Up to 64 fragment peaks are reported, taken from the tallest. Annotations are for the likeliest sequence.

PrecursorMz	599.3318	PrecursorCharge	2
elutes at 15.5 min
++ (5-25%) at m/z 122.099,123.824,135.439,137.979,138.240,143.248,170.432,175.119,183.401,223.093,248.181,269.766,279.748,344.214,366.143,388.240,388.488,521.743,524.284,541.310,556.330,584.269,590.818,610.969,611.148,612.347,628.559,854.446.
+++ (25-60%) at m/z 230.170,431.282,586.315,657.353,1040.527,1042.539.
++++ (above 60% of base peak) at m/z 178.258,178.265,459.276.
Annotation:
175.119: y1 +R
541.310: y5
612.347: y6 +A
854.446: y8 +QN
344.214: b1 +(tmt)-N
586.315: b3 +QN
657.353: b4 +A
524.284: y5-NH3
590.818: prec-NH3(2+)
230.170: tag ion
Top candidate: (tmt)-NQNAPPATR (prob. 0.95)
Calculated mass: 1196.6465 Da
Precursor error: +2.1 ppm
Bond coverage: 4 of 8

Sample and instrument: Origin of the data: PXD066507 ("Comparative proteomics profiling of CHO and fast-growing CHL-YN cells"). The analysed material came from Cricetulus griseus. RIPA lysis, DTT/iodoacetamide, SP3 cleanup, on-bead trypsin digestion, TMT10plex labelling, pooling, basic reversed-phase fractionation into 24 fractions; nanoLC C18 90 min gradient, Orbitrap Fusion Lumos, data-dependent top-15 HCD MS2. The sample: tmt channels: CHO-K1-IgG cells, CHL-YN-IgG cells, lung tissue (triplicates); fraction: 12. The protein sample was treated with trypsin for digestion. Fragmentation by HCD; spectra measured on Orbitrap Fusion Lumos.